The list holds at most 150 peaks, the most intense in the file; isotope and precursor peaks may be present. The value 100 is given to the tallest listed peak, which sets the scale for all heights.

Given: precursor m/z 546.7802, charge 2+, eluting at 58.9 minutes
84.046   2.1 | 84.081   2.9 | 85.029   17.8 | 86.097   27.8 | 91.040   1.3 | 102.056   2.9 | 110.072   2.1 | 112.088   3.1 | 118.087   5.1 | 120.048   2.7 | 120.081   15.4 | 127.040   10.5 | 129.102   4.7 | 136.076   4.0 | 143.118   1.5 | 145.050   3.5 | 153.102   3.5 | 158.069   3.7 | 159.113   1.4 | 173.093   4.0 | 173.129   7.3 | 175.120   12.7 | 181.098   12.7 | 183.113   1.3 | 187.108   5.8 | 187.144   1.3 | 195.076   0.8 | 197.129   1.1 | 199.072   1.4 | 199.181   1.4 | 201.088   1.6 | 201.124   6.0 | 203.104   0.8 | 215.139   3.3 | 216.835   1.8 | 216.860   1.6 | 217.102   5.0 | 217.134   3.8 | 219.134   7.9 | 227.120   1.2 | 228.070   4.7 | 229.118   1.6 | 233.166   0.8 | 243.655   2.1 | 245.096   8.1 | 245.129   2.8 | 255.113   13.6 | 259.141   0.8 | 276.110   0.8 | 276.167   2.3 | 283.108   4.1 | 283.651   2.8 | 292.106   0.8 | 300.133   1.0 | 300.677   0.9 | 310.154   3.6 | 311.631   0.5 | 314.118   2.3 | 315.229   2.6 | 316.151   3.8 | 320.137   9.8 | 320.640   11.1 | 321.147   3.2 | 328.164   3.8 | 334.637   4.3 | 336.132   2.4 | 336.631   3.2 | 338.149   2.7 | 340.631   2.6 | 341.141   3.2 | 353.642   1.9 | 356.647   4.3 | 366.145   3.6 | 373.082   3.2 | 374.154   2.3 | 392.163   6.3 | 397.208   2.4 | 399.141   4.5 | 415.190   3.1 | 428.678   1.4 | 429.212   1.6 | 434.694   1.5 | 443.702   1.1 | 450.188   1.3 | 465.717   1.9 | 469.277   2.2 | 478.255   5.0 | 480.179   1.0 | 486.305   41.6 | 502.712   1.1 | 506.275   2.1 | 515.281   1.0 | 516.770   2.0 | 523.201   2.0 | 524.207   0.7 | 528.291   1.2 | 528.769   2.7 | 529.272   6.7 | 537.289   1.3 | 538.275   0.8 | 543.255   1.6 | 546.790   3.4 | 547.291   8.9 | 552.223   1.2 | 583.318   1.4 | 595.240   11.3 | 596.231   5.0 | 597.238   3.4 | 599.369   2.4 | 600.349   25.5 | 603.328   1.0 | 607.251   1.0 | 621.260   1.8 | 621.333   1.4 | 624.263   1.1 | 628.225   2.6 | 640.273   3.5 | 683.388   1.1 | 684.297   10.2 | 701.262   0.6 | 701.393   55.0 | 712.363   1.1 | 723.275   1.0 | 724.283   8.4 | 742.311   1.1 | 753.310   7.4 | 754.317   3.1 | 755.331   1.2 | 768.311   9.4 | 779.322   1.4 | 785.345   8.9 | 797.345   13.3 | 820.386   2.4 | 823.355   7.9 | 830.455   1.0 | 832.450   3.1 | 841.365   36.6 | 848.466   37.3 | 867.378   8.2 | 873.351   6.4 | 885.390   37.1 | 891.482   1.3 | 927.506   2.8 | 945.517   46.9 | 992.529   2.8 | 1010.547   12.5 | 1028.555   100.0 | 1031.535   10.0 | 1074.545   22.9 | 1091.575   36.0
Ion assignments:
175.120,y1 +R
276.167,y2 +T
486.305,y4 +PL
243.655,y4 2+
600.349,y5 +N
300.677,y5 2+
701.393,y6 +T
848.466,y7 +F
945.517,y8 +P
245.096,b2 +M(+15.99)P
392.163,b3 +F
607.251,b5 +TN
259.141,y2-NH3
469.277,y4-NH3
583.318,y5-NH3
683.388,y6-H2O
830.455,y7-H2O
927.506,y8-H2O
181.098,b2-CH4SO
328.164,b3-CH4SO
374.154,b3-H2O
429.212,b4-CH4SO
543.255,b5-CH4SO
120.048,a1
217.102,a2
86.097,L/I immonium
112.088,R-NH3 immonium
120.081,F immonium
Suggested sequence: M(+15.99)PFTNPLTR
Confidence: 99%
Modifications: oxidation on M1 | Molecular formula: C48H77N13O14S | Theoretical neutral mass: 1091.5434 Da | Precursor error: +2.3 ppm | Cleavages seen: 7 of 8 | Source protein: Acyl-CoA dehydrogenase family member 10 (ACAD10, Q6JQN1) | Precursor neutral mass: 1091.546 Da | Residues whose order the peaks leave open: P6-L7

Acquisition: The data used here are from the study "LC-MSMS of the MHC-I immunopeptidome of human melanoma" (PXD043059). Sample origin: Homo sapiens. Sample details: extract: MHC class I immunoprecipitated peptides. No protease step here; the peptides were measured undigested. Tandem mass spectra were obtained on orbitrap.